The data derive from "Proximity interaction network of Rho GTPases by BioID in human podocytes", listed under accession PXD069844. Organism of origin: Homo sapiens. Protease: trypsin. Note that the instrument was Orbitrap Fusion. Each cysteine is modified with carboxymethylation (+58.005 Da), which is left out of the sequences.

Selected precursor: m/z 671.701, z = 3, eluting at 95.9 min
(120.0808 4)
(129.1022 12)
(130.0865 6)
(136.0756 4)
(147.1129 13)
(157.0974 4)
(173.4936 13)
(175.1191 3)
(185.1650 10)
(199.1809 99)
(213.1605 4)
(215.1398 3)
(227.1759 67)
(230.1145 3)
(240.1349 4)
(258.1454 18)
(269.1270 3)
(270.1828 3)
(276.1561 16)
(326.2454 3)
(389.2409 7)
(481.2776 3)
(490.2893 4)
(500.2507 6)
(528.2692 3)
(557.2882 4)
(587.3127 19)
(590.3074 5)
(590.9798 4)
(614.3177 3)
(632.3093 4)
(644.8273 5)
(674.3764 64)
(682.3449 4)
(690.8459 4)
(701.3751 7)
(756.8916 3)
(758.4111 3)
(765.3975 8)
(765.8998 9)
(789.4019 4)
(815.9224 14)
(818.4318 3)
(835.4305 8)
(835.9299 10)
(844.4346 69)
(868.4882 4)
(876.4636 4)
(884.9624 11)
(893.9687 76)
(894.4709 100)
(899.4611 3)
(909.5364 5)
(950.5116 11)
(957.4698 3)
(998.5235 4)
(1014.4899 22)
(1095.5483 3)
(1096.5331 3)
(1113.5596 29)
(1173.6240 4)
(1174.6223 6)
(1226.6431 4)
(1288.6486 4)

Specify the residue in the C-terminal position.
Lysine, symbol K.

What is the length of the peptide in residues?
A total of 18 residues.

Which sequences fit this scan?
LLVGTQIDLRDDPSTIEK
Assignment confidence: 99%
Other candidates: none

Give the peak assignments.
ion	m/z
y1-H2O	129.10
y1-NH3	130.09
y1	147.11
internal VG	157.10
internal LV-CO	185.17
a2	199.18
internal LV	213.16
internal TI	215.14
b2	227.18
internal TQ	230.11
y2-H2O	258.15
internal LVG	270.18
y2	276.16
b3	326.25
y3	389.24
y4	490.29
internal DLRD	500.25
internal PSTIE	528.27
y10++	587.31
y11++	644.83
y6	674.38
y12++	701.38
y13-NH3++	756.89
y13++	765.40
y13++ M+1	765.90
y7	789.40
y14++	815.92
y15-H2O++	835.43
y15-H2O++ M+1	835.93
y15++	844.43
y16-H2O++	884.96
y16++	893.97
y16++ M+1	894.47
y17++	950.51
y10	1173.62
y10 M+1	1174.62
y11	1288.65

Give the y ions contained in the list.
y1, y2, y3, y4, y6, y7, y10, y11, y12, y13, y14, y15, y16 and y17.